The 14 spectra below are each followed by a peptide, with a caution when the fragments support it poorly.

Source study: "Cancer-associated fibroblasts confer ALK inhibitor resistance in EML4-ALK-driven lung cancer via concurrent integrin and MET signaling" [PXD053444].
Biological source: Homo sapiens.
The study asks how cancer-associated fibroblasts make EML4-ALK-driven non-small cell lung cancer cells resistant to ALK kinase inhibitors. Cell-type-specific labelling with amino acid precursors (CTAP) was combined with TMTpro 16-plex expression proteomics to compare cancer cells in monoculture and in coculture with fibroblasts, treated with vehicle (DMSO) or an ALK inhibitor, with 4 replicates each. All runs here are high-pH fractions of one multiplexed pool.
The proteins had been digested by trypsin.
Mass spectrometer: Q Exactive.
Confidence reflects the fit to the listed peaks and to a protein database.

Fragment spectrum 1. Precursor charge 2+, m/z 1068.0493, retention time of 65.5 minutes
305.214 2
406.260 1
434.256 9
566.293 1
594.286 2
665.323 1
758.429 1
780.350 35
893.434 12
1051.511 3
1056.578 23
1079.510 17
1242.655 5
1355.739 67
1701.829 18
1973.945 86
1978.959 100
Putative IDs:
  (tmtpro)-EC(cam)ADLWPRIASNAGSIA: 0.90
Mods: a TMTpro tag on the N-terminus and carbamidomethylation on C2 | Protein: Large ribosomal subunit protein uL14 (RPL23, P62829) | Observed mass: 2134.084 Da
Peak labels: whole tag at 305.21 | a1 at 406.26 | b1 at 434.26 | a2 at 566.29 | b2 at 594.29 | b3 at 665.32 | b4 at 780.35 | b5 at 893.43 | a6 at 1051.51 | y11 at 1056.58 | b6 at 1079.51 | y12 at 1242.66 | y13 at 1355.74 | y16 at 1701.83

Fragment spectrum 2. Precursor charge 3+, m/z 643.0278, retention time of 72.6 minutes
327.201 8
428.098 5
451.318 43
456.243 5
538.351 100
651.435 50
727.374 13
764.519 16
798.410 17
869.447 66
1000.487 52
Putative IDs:
  (tmtpro)-YMGAAAMYLISK(tmtpro): 0.99
Mods: a TMTpro tag on the N-terminus and a TMTpro tag on K12 | Protein: Prostaglandin E synthase 2 (PTGES2, Q9H7Z7) | Observed mass: 1926.062 Da
Peak labels: y1 at 451.32 | y2 at 538.35 | y3 at 651.44 | b4 at 727.37 | y4 at 764.52 | b5 at 798.41 | b6 at 869.45 | b7 at 1000.49

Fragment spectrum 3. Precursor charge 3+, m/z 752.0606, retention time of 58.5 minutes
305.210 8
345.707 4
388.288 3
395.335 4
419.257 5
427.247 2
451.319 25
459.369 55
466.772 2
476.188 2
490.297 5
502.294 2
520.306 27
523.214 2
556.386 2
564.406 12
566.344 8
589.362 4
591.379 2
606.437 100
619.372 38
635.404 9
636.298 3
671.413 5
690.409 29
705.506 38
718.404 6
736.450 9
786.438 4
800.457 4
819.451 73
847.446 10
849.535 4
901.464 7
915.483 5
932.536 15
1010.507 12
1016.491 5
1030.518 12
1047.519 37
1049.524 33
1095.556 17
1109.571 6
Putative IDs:
  (tmtpro)-NAVEEYVYEMRDK(tmtpro): 0.90
Mods: a TMTpro tag on the N-terminus and a TMTpro tag on K13 | Protein: Heat shock 70 kDa protein 4 (HSPA4, P34932) | Observed mass: 2253.160 Da
Peak labels: b1 at 419.26 | y4(2+) at 427.25 | y1 at 451.32 | b2 at 490.30 | y2 at 566.34 | b3 at 589.36 | a4 at 690.41 | b4 at 718.40 | a5 at 819.45 | b5 at 847.45 | b6 at 1010.51 | b7 at 1109.57

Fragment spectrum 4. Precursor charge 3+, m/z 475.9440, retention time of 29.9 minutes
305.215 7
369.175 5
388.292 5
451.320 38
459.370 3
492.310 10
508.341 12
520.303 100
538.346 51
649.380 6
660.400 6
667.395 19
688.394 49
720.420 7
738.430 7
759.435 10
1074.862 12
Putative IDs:
  (tmtpro)-SGAPAAESK(tmtpro): 0.99
Mods: a TMTpro tag on the N-terminus and a TMTpro tag on K9 | Protein: 14 kDa phosphohistidine phosphatase (PHPT1, Q9NRX4) | Observed mass: 1424.810 Da
Peak labels: whole tag at 305.22 | int. PAAE at 369.18 | y1 at 451.32 | a3 at 492.31 | b3 at 520.30 | y2 at 538.35 | y3-H2O at 649.38 | a5 at 660.40 | y3 at 667.40 | b5 at 688.39 | y4-H2O at 720.42 | y4 at 738.43 | b6 at 759.44

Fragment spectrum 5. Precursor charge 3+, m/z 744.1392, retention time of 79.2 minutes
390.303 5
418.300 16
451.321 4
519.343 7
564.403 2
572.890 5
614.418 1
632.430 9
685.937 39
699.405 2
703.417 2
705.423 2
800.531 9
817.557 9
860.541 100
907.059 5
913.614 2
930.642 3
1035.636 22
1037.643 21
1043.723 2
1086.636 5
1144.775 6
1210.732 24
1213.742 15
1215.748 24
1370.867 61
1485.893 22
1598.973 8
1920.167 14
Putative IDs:
  (tmtpro)-LTLIDPETLLPRLK(tmtpro): 0.99
Mods: a TMTpro tag on the N-terminus and a TMTpro tag on K14 | Protein: Cullin-associated NEDD8-dissociated protein 1 (CAND1, Q86VP6) | Observed mass: 2229.396 Da
Peak labels: a1 at 390.30 | b1 at 418.30 | y1 at 451.32 | b2 at 519.34 | y2 at 564.40 | y7(2+) at 572.89 | b3-H2O at 614.42 | b3 at 632.43 | y9(2+) at 685.94 | y4-NH3 at 800.53 | y4 at 817.56 | b5 at 860.54 | y13(2+) at 907.06 | y5-NH3 at 913.61 | y5 at 930.64 | y6 at 1043.72 | b7 at 1086.64 | y7 at 1144.78 | y9 at 1370.87 | y10 at 1485.89 | y11 at 1598.97

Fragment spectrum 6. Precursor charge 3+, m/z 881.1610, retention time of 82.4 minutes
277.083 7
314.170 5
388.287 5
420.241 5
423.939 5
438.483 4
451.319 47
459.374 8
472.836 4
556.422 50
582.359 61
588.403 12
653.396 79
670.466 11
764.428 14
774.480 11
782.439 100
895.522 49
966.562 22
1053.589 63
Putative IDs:
  (tmtpro)-DRLLAEETAATISAIEAMK(tmtpro): 0.90
Mods: a TMTpro tag on the N-terminus and a TMTpro tag on K19 | Protein: Myosin phosphatase Rho-interacting protein (MPRIP, Q6WCQ1) | Observed mass: 2640.461 Da
Peak labels: int. LAE at 314.17 | b1 at 420.24 | y1 at 451.32 | y2 at 582.36 | y3 at 653.40 | y4-H2O at 764.43 | y4 at 782.44 | y5 at 895.52 | y6 at 966.56 | y7 at 1053.59

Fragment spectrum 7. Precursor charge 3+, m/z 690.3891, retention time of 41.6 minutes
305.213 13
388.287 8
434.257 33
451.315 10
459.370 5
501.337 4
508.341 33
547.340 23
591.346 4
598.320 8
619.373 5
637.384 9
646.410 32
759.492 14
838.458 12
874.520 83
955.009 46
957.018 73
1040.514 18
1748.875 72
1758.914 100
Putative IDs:
  (tmtpro)-ELVLDNSRSNEGK(tmtpro): 0.99
Mods: a TMTpro tag on the N-terminus and a TMTpro tag on K13 | Protein: Acidic leucine-rich nuclear phosphoprotein 32 family member A (ANP32A, P39687) | Observed mass: 2068.145 Da
Peak labels: whole tag at 305.21 | b1 at 434.26 | y1 at 451.32 | y2 at 508.34 | b2 at 547.34 | y8(2+) at 598.32 | y3-H2O at 619.37 | y3 at 637.38 | b3 at 646.41 | b4 at 759.49 | y5 at 838.46 | b5 at 874.52

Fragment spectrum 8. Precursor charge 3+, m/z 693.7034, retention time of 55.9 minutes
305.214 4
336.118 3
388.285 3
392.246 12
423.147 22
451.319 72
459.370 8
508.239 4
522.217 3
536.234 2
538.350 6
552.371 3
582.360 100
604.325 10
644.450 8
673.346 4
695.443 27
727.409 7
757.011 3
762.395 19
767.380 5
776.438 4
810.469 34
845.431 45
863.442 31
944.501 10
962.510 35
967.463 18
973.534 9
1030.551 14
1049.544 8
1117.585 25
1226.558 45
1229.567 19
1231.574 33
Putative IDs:
  (tmtpro)-SPDSATVSGYDIMK(tmtpro): 0.99
Mods: a TMTpro tag on the N-terminus and a TMTpro tag on K14 | Protein: Myosin phosphatase Rho-interacting protein (MPRIP, Q6WCQ1) | Observed mass: 2078.088 Da
Peak labels: whole tag at 305.21 | int. GYD at 336.12 | b1 at 392.25 | y1 at 451.32 | y2 at 582.36 | b3 at 604.33 | b4-H2O at 673.35 | y3 at 695.44 | b5 at 762.40 | y4 at 810.47 | b6-H2O at 845.43 | b6 at 863.44 | b7-H2O at 944.50 | b7 at 962.51 | y5 at 973.53 | y6 at 1030.55 | b8 at 1049.54 | y7 at 1117.59

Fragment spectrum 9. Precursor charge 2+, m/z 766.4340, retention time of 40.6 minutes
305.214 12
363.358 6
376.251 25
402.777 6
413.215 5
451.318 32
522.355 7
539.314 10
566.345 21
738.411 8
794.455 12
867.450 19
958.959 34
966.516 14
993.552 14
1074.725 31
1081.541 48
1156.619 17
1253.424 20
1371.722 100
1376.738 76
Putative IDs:
  (tmtpro)-AYQAEVDK(tmtpro): 0.99
Mods: a TMTpro tag on the N-terminus and a TMTpro tag on K8 | Protein: CAP-Gly domain-containing linker protein 2 (CLIP2, Q9UDT6) | Observed mass: 1530.853 Da
Peak labels: whole tag at 305.21 | b1 at 376.25 | y1 at 451.32 | b2 at 539.31 | y2 at 566.35 | b4 at 738.41 | y4 at 794.46 | b5 at 867.45 | b6 at 966.52 | y6 at 993.55 | b7 at 1081.54 | y7 at 1156.62

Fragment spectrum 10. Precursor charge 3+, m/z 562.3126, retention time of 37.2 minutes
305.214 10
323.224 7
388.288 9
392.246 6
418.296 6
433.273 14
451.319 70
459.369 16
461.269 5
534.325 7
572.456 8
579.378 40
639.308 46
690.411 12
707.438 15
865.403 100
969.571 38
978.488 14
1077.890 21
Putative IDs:
  (tmtpro)-SC(cam)SPELQQK(tmtpro): 0.99
Mods: a TMTpro tag on the N-terminus, carbamidomethylation on C2 and a TMTpro tag on K9 | Protein: Carbonyl reductase [NADPH] 1 (CBR1, P16152) | Observed mass: 1683.916 Da
Peak labels: whole tag at 305.21 | b1 at 392.25 | y1 at 451.32 | y2 at 579.38 | b3 at 639.31 | y3-NH3 at 690.41 | y3 at 707.44 | b5 at 865.40 | b6 at 978.49

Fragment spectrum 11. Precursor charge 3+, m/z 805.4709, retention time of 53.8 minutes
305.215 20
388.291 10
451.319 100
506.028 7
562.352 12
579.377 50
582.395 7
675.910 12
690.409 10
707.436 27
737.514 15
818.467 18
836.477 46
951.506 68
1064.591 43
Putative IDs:
  (tmtpro)-K(tmtpro)LEELELDEQQK(tmtpro): 0.99
Mods: a TMTpro tag on the N-terminus, a TMTpro tag on K1 and a TMTpro tag on K12 | Protein: Dual specificity mitogen-activated protein kinase kinase 2 (MAP2K2, P36507) | Observed mass: 2413.391 Da
Peak labels: whole tag at 305.22 | y1 at 451.32 | y2-NH3 at 562.35 | y2 at 579.38 | b6(2+) at 675.91 | y3-NH3 at 690.41 | y3 at 707.44 | b1 at 737.51 | y4-H2O at 818.47 | y4 at 836.48 | y5 at 951.51 | y6 at 1064.59

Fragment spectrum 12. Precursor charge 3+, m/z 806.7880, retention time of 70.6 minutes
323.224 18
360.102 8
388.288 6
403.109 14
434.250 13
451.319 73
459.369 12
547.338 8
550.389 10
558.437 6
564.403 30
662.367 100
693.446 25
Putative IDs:
  (tmtpro)-ELDQRLFENYIELK(tmtpro): 0.90
Mods: a TMTpro tag on the N-terminus and a TMTpro tag on K14 | Protein: Exocyst complex component 2 (EXOC2, Q96KP1) | Observed mass: 2417.342 Da
Peak labels: y1 at 451.32 | b2 at 547.34 | y2 at 564.40 | b3 at 662.37 | y3 at 693.45

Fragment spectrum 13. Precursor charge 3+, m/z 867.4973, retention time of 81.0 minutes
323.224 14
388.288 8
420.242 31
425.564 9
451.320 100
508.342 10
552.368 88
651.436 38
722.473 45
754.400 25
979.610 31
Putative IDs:
  (tmtpro)-DM(ox)AAVQRTLMALGSLAVTK(tmtpro): 0.50
  (tmtpro)-DMAAVQRTLM(ox)ALGSLAVTK(tmtpro): 0.40
Too few site-determining ions to place the modification firmly.
Protein: Transgelin (TAGLN, Q01995) | Observed mass: 2599.470 Da
Peak labels for the first candidate: b1 at 420.24 | y1 at 451.32 | y2 at 552.37 | y3 at 651.44 | y4 at 722.47 | y7 at 979.61

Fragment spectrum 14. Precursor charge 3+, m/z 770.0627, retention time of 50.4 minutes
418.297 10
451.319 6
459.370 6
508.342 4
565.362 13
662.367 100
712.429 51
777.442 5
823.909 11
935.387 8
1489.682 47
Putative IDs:
  (tmtpro)-IEDLRSEC(cam)SSDFGGK(tmtpro): 0.90
Mods: a TMTpro tag on the N-terminus, carbamidomethylation on C8 and a TMTpro tag on K15 | Protein: GTPase-activating protein and VPS9 domain-containing protein 1 (GAPVD1, Q14C86) | Observed mass: 2307.166 Da
Peak labels: b1 at 418.30 | y1 at 451.32 | y2 at 508.34 | y3 at 565.36 | b3 at 662.37 | y4 at 712.43 | y12(2+) at 823.91